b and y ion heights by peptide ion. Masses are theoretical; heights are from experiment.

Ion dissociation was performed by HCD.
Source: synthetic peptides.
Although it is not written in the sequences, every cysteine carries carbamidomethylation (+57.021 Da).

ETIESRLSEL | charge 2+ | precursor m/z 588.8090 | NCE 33
```
132.10: 52 (y_1)
231.10: 30 (b_2)
344.18: 34 (b_3)
617.36: 5 (y_5)
704.39: 59 (y_6)
716.36: 8 (b_6)
829.44: 4 (b_7)
833.44: 100 (y_7)
916.47: 5 (b_8)
946.52: 50 (y_8)
1045.52: 10 (b_9)
1047.57: 10 (y_9)
```

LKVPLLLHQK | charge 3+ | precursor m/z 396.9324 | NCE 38
```
147.11: 52 (y_1)
242.19: 55 (b_2)
275.17: 40 (y_2)
341.25: 46 (b_3)
412.23: 100 (y_3)
424.77: 45 (y_7^2)
438.31: 27 (b_4)
525.31: 63 (y_4)
551.39: 18 (b_5)
638.40: 75 (y_5)
751.48: 76 (y_6)
848.54: 35 (y_7)
```

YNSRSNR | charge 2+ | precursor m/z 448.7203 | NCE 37
```
175.12: 100 (y_1)
278.11: 14 (b_2)
310.17: 31 (y_5^2)
367.19: 18 (y_6^2)
376.19: 57 (y_3)
521.25: 10 (b_4)
722.32: 16 (b_6)
```